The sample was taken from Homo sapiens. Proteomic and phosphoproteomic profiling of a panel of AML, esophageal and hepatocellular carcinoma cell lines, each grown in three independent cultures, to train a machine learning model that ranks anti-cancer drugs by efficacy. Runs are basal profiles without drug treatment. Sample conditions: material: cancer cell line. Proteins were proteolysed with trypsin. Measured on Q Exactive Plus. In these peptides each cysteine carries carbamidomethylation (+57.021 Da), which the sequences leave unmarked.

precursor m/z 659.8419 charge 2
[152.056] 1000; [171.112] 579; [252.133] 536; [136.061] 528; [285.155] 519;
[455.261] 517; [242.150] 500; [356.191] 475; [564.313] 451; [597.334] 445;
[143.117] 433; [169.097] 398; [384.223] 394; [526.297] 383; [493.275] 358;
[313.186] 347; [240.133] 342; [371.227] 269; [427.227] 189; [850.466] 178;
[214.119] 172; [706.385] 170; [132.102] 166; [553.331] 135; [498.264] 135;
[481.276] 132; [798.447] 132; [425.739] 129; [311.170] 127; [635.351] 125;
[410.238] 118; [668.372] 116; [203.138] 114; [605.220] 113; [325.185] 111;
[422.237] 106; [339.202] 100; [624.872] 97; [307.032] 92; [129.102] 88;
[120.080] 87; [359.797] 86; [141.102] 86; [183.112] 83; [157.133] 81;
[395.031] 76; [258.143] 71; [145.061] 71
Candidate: AVAAAAAAAVT[+79.9663]PAAI
Assignment confidence: 0.99
PTMs: phosphorylation on T11
Precursor mass error: -0.1 ppm
Share of listed intensity explained: 45%
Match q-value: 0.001
Protein match: Serine/arginine repetitive matrix protein 1 (SRRM1, Q8IYB3)
Position in protein: 836-850
Protein's organism: Homo sapiens
Precursor neutral mass: 1317.669 Da
Peptide ends: one end was not made by the enzyme
Residues whose order the peaks leave open: A1-V2, V10-T11, P12-A13
What each peak is:
m/z 132.102: y1
m/z 143.117: a2
m/z 171.112: b2
m/z 203.138: y2
m/z 214.119: internal AAA
m/z 240.133: internal PAA
m/z 242.150: b3
m/z 285.155: internal AAAA
m/z 313.186: b4
m/z 371.227: y4
m/z 384.223: b5
m/z 455.261: b6
m/z 526.297: b7
m/z 553.331: y6-H3PO4
m/z 597.334: b8
m/z 668.372: b9